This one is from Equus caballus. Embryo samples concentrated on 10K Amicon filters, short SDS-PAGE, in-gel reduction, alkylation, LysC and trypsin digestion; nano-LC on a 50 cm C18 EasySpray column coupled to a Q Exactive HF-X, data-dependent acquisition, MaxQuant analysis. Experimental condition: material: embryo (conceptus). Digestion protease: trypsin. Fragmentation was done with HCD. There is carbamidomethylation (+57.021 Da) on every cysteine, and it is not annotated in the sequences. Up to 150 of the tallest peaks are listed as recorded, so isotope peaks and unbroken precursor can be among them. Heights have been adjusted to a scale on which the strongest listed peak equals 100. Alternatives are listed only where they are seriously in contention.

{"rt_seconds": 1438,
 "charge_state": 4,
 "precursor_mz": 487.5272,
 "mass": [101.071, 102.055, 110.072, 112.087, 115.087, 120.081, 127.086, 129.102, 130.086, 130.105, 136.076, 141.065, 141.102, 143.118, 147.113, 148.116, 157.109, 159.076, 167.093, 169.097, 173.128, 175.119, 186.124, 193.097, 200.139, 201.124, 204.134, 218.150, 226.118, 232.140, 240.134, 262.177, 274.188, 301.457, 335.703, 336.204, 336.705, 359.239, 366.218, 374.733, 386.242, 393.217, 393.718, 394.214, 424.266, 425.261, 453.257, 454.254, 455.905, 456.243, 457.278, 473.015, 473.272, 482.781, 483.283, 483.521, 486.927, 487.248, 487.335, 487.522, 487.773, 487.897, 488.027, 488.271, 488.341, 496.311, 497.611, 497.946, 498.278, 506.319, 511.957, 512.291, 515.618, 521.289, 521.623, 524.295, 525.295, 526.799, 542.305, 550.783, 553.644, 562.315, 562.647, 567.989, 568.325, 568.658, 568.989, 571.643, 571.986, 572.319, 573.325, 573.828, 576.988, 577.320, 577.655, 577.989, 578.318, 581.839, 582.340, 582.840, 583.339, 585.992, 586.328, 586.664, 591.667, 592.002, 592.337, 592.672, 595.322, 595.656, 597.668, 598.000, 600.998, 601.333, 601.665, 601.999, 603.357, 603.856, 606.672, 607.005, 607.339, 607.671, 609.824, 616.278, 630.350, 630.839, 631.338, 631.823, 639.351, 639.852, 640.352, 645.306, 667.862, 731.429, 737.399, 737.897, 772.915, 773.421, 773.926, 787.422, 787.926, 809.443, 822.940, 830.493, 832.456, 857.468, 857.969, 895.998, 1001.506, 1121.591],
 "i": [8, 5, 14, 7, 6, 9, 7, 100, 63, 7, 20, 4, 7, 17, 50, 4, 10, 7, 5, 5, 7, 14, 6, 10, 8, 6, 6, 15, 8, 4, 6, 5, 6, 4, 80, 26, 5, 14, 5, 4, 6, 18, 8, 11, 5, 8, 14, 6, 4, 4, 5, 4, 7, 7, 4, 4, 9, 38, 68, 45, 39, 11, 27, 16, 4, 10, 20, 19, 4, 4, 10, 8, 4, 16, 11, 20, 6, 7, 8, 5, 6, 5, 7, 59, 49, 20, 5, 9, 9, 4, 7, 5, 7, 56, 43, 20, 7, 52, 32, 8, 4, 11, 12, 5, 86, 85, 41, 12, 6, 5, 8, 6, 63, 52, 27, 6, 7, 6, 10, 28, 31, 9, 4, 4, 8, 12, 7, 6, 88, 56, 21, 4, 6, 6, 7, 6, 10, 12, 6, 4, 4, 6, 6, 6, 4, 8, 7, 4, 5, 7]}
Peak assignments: y1+ 147.11; y2+ 218.15; y4+ 386.24; y5+ 457.28; y7++ 335.70; y8++ 393.22; y10+ 1001.51; y11++ 550.78; y17++ 896.00; y17+++ 597.67; b4++ 262.18; b4+++ 175.12; b6++ 374.73; b7++ 424.27; b10++ 581.84; b11++ 639.35; b12++ 667.86; b13+++ 497.61; b14+++ 521.29; b15+++ 553.64; b16+++ 577.32; b17+++ 601.00; y1-H2O+ 129.10; y1-NH3+ 130.09; y2-H2O+ 200.14; y2-NH3+ 201.12; b4-NH3+ 506.32; b6-NH3+ 731.43; b6-NH3++ 366.22; b7-NH3+ 830.49; b10-NH3++ 573.33; b11-H2O++ 630.35; b11-NH3++ 630.84; b13-NH3++ 737.40; b14-NH3++ 772.92; internal AP-CO 141.10; internal AP 169.10; internal PQ 226.12; internal APA 240.13; imm. Q 101.07; imm. R-NH3 112.09; y1-H2O+ isotope 130.11; y1+ isotope 148.12; y7++ isotope 336.20; y7++ 2nd isotope 336.71; y8++ isotope 393.72; b13+++ isotope 497.95; b13+++ 2nd isotope 498.28; b14+++ isotope 521.62; b10-NH3++ isotope 573.83; b16+++ isotope 577.66; b16+++ 2nd isotope 577.99; b16+++ 3rd isotope 578.32; b10++ isotope 582.34; b10++ 2nd isotope 582.84; b10++ 3rd isotope 583.34; y17+++ isotope 598.00; b17+++ isotope 601.33; b17+++ 2nd isotope 601.67; b17+++ 3rd isotope 602.00; b11-NH3++ isotope 631.34; b11++ isotope 639.85; b11++ 2nd isotope 640.35; b13-NH3++ isotope 737.90; b14-NH3++ isotope 773.42; b14-NH3++ 2nd isotope 773.93
Best match: RPLRPQVVTDDGRAPAAK
Estimated confidence: very strong
Modified residues: none
Chemical formula: C83H143N29O25
Precursor error: -0.7 ppm
Matched intensity: 51%
Bond coverage: 13 of 17
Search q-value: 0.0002
Organism: Equus caballus